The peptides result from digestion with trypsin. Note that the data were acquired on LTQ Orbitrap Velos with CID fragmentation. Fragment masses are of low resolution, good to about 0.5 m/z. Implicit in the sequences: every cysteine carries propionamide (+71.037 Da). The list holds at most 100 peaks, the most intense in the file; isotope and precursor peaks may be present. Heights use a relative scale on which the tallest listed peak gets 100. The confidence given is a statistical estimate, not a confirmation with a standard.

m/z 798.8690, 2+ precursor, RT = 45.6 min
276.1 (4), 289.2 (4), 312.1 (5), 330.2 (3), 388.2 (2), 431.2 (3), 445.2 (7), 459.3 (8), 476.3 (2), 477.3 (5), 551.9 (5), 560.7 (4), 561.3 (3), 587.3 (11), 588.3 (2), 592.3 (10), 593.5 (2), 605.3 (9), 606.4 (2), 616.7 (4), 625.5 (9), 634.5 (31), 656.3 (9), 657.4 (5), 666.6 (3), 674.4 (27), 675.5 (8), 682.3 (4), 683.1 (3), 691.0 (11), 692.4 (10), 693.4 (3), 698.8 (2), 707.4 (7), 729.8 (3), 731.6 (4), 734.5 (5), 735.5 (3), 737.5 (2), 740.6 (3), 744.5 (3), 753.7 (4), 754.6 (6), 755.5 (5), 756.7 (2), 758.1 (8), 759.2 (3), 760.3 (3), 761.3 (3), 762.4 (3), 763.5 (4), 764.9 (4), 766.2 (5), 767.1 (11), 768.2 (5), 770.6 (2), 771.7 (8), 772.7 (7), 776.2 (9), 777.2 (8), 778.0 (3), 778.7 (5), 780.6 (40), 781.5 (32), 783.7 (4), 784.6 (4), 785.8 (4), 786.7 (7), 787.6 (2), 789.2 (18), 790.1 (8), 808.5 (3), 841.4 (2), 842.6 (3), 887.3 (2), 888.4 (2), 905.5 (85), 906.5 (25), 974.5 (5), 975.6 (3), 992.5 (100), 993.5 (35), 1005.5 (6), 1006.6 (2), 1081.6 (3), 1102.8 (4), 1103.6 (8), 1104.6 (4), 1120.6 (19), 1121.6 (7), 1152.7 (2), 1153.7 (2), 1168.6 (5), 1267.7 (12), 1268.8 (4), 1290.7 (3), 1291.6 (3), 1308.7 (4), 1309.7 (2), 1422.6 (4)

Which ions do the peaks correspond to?
  289.2 y2
  312.1 b3-H2O
  330.2 b3
  388.2 y3
  445.2 y4
  459.3 b4-H2O
  477.3 b4
  587.3 b5-H2O
  592.3 y5
  593.5 y5 isotope
  605.3 b5
  606.4 b5 isotope
  625.5 y11-H2O++
  634.5 y11++
  674.4 b6-H2O
  691.0 y12++
  692.4 b6
  693.4 b6 isotope
  707.4 y6
  808.5 y7
  888.4 y8-NH3
  905.5 y8
  906.5 y8 isotope
  974.5 y9-H2O
  975.6 y9-H2O isotope
  992.5 y9
  993.5 y9 isotope
  1005.5 b9
  1006.6 b9 isotope
  1103.6 y10-NH3
  1104.6 y10-NH3 isotope
  1120.6 y10
  1121.6 y10 isotope
  1152.7 b10
  1267.7 y11
  1268.8 y11 isotope
  1290.7 b12-H2O
  1291.6 b12-NH3
  1308.7 b12
  1309.7 b12 isotope
  1422.6 b13

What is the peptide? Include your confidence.
ESIFQSPTDM(ox)GVNR
Estimated confidence: 99%

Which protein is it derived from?
UPF0371 protein CD630_08980 (CD630_08980, Q18A92), residues 271 to 284.